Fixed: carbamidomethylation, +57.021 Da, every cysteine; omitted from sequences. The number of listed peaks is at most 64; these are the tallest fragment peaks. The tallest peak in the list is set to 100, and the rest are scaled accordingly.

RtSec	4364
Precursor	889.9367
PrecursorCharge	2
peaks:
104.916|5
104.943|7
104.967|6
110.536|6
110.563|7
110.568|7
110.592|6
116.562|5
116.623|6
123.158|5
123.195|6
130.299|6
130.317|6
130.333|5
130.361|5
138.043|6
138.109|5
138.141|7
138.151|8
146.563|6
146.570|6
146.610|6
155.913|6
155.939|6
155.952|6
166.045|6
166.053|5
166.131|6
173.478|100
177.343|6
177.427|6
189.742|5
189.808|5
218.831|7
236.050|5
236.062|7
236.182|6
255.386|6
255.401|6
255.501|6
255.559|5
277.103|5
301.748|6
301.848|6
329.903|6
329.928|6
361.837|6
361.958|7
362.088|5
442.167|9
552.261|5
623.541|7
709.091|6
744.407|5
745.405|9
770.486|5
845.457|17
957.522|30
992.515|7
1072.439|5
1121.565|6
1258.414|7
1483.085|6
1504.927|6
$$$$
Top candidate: SLEQEAEFTPEPFVR, probability 0.90
Mods: none | Mass error: +3.7 ppm | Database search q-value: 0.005 | Protein match: Uncharacterized protein (DVU_0939, Q72DJ0) | Protein's organism: Nitratidesulfovibrio vulgaris | Residues the ladder does not order: S1-A6, P10-R15
Identified fragments: y6 (744.407) | y7 (845.457) | y8 (992.515) | y9 (1121.565)

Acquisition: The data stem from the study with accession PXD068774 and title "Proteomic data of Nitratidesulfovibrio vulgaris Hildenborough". Derived from Nitratidesulfovibrio vulgaris str. Hildenborough. Cell pellets freeze-thaw lysed, deoxycholate, DTT/IAA, in-solution trypsin digestion, BSA spike, C18 ziptip desalting; nanoLC C18 120-min gradient, Orbitrap Fusion positive mode, CID MS2 in ion trap, label-free. Sample conditions: strain: Hildenborough DSM 644; material: whole cell pellet; treatment: no sulfamethoxazole; dose: 0 µM; medium: hydrogen, acetate, sulfate; time: day 31, late stationary phase; extract: tryptic digest of crude extract. Digestion was done with trypsin. Fragmentation by HCD; spectra measured on Orbitrap Fusion.